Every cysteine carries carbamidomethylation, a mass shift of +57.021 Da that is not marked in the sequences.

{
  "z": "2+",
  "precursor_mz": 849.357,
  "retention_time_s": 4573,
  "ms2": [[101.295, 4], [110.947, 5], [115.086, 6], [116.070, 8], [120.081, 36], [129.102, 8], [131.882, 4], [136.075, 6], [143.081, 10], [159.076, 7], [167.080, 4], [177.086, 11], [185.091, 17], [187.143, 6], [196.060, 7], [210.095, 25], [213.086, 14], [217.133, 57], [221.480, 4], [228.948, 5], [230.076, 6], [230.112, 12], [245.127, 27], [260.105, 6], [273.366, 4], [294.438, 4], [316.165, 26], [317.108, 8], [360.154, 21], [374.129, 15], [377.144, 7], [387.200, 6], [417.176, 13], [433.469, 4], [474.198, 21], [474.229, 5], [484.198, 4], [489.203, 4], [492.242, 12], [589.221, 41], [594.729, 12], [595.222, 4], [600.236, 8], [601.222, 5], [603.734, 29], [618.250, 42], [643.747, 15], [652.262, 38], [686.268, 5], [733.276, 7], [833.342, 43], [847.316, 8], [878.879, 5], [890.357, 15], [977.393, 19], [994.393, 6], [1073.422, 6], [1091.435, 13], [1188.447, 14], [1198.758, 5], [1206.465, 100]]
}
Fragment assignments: y2 (177.086) | y5 (492.242) | b2 (213.086) | b3 (360.154) | b4 (417.176) | b5 (474.198) | b6 (589.221) | b7 (686.268) | b8 (833.342) | b9 (890.357) | b10 (977.393) | b11 (1091.435) | b12 (1206.465) | y2-18 (159.076) | y3-18 (230.112) | y5-18 (474.229) | b11-18 (1073.422) | b12-18 (1188.447) | a2 (185.091) | int(AA-28) (115.086) | int(AA) (143.081) | int(PF-28) (217.133) | int(ND) (230.076) | int(PF) (245.127) | int(PFA) (316.165) | int(SND) (317.108) | int(GSND) (374.129) | int(FGGD) (377.144) | int(PFAA) (387.200) | int(PFGSND) (618.250) | Imm-F (120.081)
Peptide call: DPFGGDPFGSNDPFAAS (0.98)
Mods: none; Monoisotopic mass: 1696.7005 Da; Explained intensity: 71%; Bond coverage: 12 of 16; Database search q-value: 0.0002; Protein match: Epidermal growth factor receptor substrate 15-like 1 isoform X1 (LOC116308367, A0A6P8J4M2); Location: 780-796; Neutral mass: 1696.699 Da; Residues whose order the peaks leave open: D1-P2, P13-A15, A16-S17

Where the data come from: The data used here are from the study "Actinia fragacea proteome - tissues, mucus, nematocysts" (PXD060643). Organism of origin: Actinia fragacea. SDT lysis with sonication (tissues homogenised), FASP with trypsin digestion, C18 desalting; nano-LC-MS/MS on PepMap C18 column, Q Exactive HF, positive mode, data-dependent top-15 acquisition. Conditions of this sample: extract: SDT buffer protein extract, trypsin digest. The enzyme used for digestion was trypsin. Recorded on Q Exactive HF.